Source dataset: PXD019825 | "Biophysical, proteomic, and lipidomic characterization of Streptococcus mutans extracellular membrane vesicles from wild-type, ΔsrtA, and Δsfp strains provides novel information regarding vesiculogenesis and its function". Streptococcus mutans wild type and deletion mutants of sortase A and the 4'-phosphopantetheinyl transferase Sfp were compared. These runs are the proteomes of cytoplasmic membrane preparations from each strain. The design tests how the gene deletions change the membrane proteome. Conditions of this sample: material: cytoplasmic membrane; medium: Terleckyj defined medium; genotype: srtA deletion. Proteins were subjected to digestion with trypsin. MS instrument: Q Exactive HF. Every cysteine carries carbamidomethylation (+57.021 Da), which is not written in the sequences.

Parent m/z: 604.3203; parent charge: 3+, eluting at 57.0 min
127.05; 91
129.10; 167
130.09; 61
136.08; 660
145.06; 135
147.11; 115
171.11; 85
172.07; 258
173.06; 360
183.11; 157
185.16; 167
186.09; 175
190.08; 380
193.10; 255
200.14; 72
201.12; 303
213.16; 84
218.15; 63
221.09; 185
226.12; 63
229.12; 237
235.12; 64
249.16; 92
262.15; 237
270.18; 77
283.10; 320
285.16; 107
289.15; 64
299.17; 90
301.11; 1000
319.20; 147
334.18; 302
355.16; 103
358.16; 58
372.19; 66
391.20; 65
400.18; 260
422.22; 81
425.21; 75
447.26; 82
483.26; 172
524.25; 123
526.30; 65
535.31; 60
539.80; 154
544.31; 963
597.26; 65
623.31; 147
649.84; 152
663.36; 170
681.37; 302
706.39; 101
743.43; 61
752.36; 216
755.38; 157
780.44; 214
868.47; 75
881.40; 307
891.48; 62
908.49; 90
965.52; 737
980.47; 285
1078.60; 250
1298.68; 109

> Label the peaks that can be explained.
147.11  y1
218.15  y2
319.20  y3
447.26  y4
544.31  y5
681.37  y6
780.44  y7
908.49  y8
965.52  y9
483.26  y9^2+
1078.60  y10
539.80  y10^2+
1298.68  y12
649.84  y12^2+
706.39  y13^2+
173.06  b2
301.11  b3
400.18  b4
129.10  y1-H2O
130.09  y1-NH3
200.14  y2-H2O
201.12  y2-NH3
526.30  y5-H2O
663.36  y6-H2O
891.48  y8-NH3
283.10  b3-H2O
145.06  a2
372.19  a4
171.11  int. IG
185.16  int. VI-CO
186.09  int. GQ
193.10  int. GY-CO
213.16  int. VI
221.09  int. GY
226.12  int. PQ
235.12  int. HP
270.18  int. VIG
285.16  int. GQV
299.17  int. LGQ
334.18  int. IGY
391.20  int. GYLG
422.22  int. GQVH
136.08  Imm-Y

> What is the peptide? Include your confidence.
DGQVIGYLGQVHPQTAK
Assignment confidence: high, 99%
Apparently also in the isolation window: EVVEEVFDSR, charge 2, m/z 604.79; its peaks: b2 229.12, y2 262.15, y4 524.25, y5 623.31, y6 752.36, y7 881.40, y8 980.47